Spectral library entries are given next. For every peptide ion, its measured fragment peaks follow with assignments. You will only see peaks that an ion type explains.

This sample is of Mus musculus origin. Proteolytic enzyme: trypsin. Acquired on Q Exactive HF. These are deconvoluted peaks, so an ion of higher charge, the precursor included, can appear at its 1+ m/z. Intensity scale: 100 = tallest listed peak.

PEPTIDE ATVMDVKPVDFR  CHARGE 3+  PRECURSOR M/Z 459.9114
- 1205.635;18 = y10+
- 1106.567;31 = y9+
- 975.527;20 = y8+
- 860.499;7 = y7+
- 761.430;30 = y6+
- 633.336;100 = y5+
- 536.281;2 = y4+
- 447.190;2 = int(TVMD)
- 440.250;3 = int(DVKP)
- 437.214;2 = y3+
- 346.143;21 = int(VMD)
- 322.187;90 = y2+
- 312.155;4 = int(PVD)
- 305.161;3 = y2-NH3+
- 254.150;10 = b3-H2O+
- 247.075;11 = int(MD)
- 244.166;4 = a3+
- 231.116;4 = int(VM)
- 228.170;6 = int(VK)
- 226.155;3 = int(KP)
- 219.080;2 = int(MD-CO)
- 203.121;6 = int(VM-CO)
- 201.123;7 = int(TV)
- 197.129;3 = int(PV)
- 183.113;3 = int(TV-H2O)
- 175.119;9 = y1+
- 173.128;13 = int(TV-CO)
- 173.092;10 = b2+
- 169.134;5 = int(PV-CO)
- 155.081;5 = b2-H2O+
- 145.097;16 = a2+
Posterior probability: 0.99